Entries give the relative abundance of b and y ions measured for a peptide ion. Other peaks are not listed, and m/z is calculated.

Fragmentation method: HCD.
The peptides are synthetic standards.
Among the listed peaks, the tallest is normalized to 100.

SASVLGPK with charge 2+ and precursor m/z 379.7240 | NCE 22
600.3715; 100 y(6)
159.0764; 38 b(2)
414.2711; 11 y(4)
301.1870; 10 y(3)
671.4086; 9 y(7)
513.3395; 8 y(5)
147.1128; 6 y(1)
246.1084; 4 b(3)
244.1656; 3 y(2)
336.2080; 2 y(7)++
300.6894; 1 y(6)++

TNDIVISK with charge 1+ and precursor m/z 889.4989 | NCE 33
331.1248; 100 b(3)
444.2089; 57 b(4)
543.2773; 29 b(5)
347.2289; 25 y(3)
446.2973; 21 y(4)
234.1448; 19 y(2)
216.0979; 11 b(2)
147.1128; 6 y(1)
559.3813; 5 y(5)
656.3614; 4 b(6)
674.4083; 2 y(6)

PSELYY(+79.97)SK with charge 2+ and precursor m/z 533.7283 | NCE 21
969.3965; 100 y(7)
640.2378; 82 y(4)
882.3645; 64 y(6)
753.3219; 61 y(5)
185.0921; 53 b(2)
314.1347; 41 b(3)
427.2187; 40 b(4)
477.1745; 40 y(3)
590.2820; 17 b(5)
234.1448; 12 y(2)
833.3117; 10 b(6)
147.1128; 7 y(1)
920.3438; 7 b(7)
485.2019; 2 y(7)++

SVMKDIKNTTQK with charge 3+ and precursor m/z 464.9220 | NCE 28
603.8292; 100 y(10)++
416.7480; 51 y(7)++
561.2701; 44 b(5)
591.3097; 41 y(5)
187.1077; 21 b(2)
538.3090; 18 y(9)++
719.4046; 12 y(6)
947.5156; 11 y(8)
360.2060; 10 y(6)++
477.2667; 10 y(4)
147.1128; 9 y(1)
474.2614; 7 y(8)++
653.3634; 6 y(11)++
674.3542; 6 b(6)
376.2191; 5 y(3)
832.4887; 4 y(7)
275.1714; 3 y(2)
318.1482; 2 b(3)
446.2432; 2 b(4)
458.7497; 2 b(8)++
802.4492; 2 b(7)
623.8267; 1 b(11)++
1075.6106; 1 y(9)

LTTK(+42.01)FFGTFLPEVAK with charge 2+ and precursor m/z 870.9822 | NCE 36
543.3137; 100 y(5)
317.2183; 20 y(3)
419.2289; 17 b(7)++
218.1499; 16 y(2)
215.1390; 12 b(2)
656.3978; 12 y(6)
961.5353; 12 y(9)
1108.6038; 10 y(10)
147.1128; 7 y(1)
1255.6721; 7 y(11)
803.4662; 5 y(7)
446.2609; 4 y(4)
904.5139; 3 y(8)
486.2922; 2 b(4)
633.3607; 1 b(5)

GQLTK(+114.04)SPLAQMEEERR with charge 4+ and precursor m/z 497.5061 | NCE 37
629.8141; 100 y(10)++
524.7457; 82 y(8)++
673.3301; 78 y(11)++
186.0873; 49 b(2)
581.2877; 43 y(9)++
175.1190; 30 y(1)
489.2271; 17 y(7)++
794.3990; 17 y(12)++
331.2201; 12 y(2)
425.1978; 10 y(6)++
460.2627; 8 y(3)
230.6350; 5 y(3)++
299.1714; 5 b(3)
420.2118; 5 y(10)+++
844.9229; 5 y(13)++
849.3883; 5 y(6)
295.1562; 4 y(4)++
589.3052; 4 y(4)
1048.4840; 4 y(8)
166.1137; 3 y(2)++
400.2191; 3 b(4)
359.6776; 2 y(5)++

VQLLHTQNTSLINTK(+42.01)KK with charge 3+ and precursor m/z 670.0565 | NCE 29
891.0176; 100 y(15)++
777.9335; 65 y(13)++
228.1343; 60 b(2)
834.4756; 46 y(14)++
660.4039; 37 y(5)
773.4880; 35 y(6)
341.2183; 26 b(3)
886.5720; 23 y(7)
973.6041; 23 y(8)
147.1128; 17 y(1)
709.4041; 14 y(12)++
387.2476; 12 y(6)++
546.3610; 11 y(4)
467.7589; 6 b(8)++
487.3057; 6 y(8)++
537.8295; 6 y(9)++
561.7988; 6 b(10)++
330.7056; 5 y(5)++
443.7896; 5 y(7)++
955.0469; 5 y(16)++
1188.6947; 5 y(10)
445.3133; 4 y(3)
1235.6743; 4 b(11)

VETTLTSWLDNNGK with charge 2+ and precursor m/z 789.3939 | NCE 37
229.1183; 100 b(2)
547.2471; 55 y(5)
432.2201; 48 y(4)
660.3311; 43 y(6)
1034.4901; 37 y(9)
933.4424; 35 y(8)
846.4105; 26 y(7)
318.1772; 25 y(3)
204.1343; 20 y(2)
330.1660; 15 b(3)
1147.5742; 15 y(10)
147.1128; 8 y(1)
1248.6219; 6 y(11)
1349.6696; 5 y(12)
544.2977; 2 b(5)

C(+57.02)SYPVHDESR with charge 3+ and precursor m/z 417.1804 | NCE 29
420.2039; 100 y(7)++
322.1433; 72 y(5)++
643.2794; 62 y(5)
506.2205; 41 y(4)
839.4006; 30 y(7)
262.1510; 21 y(2)
501.7356; 21 y(8)++
742.3478; 21 y(6)
391.1936; 18 y(3)
371.6776; 17 y(6)++
248.0699; 8 b(2)
411.1333; 5 b(3)
545.2516; 5 y(9)++
175.1190; 4 y(1)
508.1860; 2 b(4)

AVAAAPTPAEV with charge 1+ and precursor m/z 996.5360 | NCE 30
415.2187; 100 y(4)
613.3192; 59 y(6)
313.1870; 28 b(4)
384.2242; 24 b(5)
242.1499; 13 b(3)
684.3563; 13 y(7)
516.2664; 9 y(5)
247.1288; 7 y(2)
481.2769; 5 b(6)
582.3246; 5 b(7)
879.4570; 5 b(10)
171.1128; 4 b(2)

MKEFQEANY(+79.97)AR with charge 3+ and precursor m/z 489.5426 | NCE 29
603.2286; 100 y(4)
489.1857; 47 y(3)
674.2657; 47 y(5)
668.2901; 19 y(10)++
246.1561; 16 y(2)
803.3083; 14 y(6)
175.1190; 10 y(1)
793.3549; 10 b(6)
389.1853; 9 b(3)
664.3123; 8 b(5)
260.1427; 6 b(2)
302.1180; 6 y(4)++
337.6365; 6 y(5)++
397.1811; 6 b(6)++
536.2537; 4 b(4)
332.6598; 3 b(5)++
611.2360; 3 b(9)++
1078.4353; 2 y(8)

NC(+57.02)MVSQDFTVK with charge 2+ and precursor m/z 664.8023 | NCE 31
275.0808; 100 b(2)
824.4149; 97 y(7)
923.4833; 71 y(8)
1054.5238; 59 y(9)
406.1213; 50 b(3)
494.2973; 17 y(4)
347.2289; 13 y(3)
737.3828; 12 y(6)
609.3243; 11 y(5)
147.1128; 9 y(1)
246.1812; 7 y(2)
505.1898; 6 b(4)
607.7808; 1 y(10)++

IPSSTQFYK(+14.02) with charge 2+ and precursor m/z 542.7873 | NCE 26
486.2453; 100 y(8)++
874.4305; 13 y(7)
971.4833; 9 y(8)
211.1441; 4 b(2)
787.3985; 4 y(6)
700.3665; 1 y(5)

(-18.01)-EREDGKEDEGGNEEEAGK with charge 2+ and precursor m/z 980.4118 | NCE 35
512.2100; 100 b(4)
275.1714; 68 y(3)
941.3959; 64 b(8)
204.1343; 55 y(2)
404.2140; 32 y(4)
843.3297; 23 b(15)++
533.2566; 22 y(5)
697.3264; 22 b(6)
1070.4385; 22 b(9)
890.3850; 21 y(9)
1019.4276; 21 y(10)
778.8084; 20 b(14)++
147.1128; 19 y(1)
826.3690; 17 b(7)
714.2871; 16 b(13)++
1448.6135; 15 y(14)
268.1404; 14 b(2)
878.8483; 13 b(16)++
1427.5670; 13 b(13)
1556.6095; 13 b(14)
1685.6521; 13 b(15)
569.2314; 12 b(5)
1134.4546; 10 y(11)
1298.5244; 10 b(12)
662.2991; 9 y(6)
907.3590; 9 b(17)++
1184.4814; 9 b(11)
397.1830; 8 b(3)
649.7658; 8 b(12)++
1127.4600; 8 b(10)
1263.4972; 7 y(12)
833.3635; 6 y(8)
1756.6892; 5 b(16)
776.3421; 4 y(7)
592.7444; 3 b(11)++
696.2997; 2 y(13)++
1391.5922; 2 y(13)
1563.6405; 2 y(15)
1692.6831; 2 y(16)
632.2522; 1 y(12)++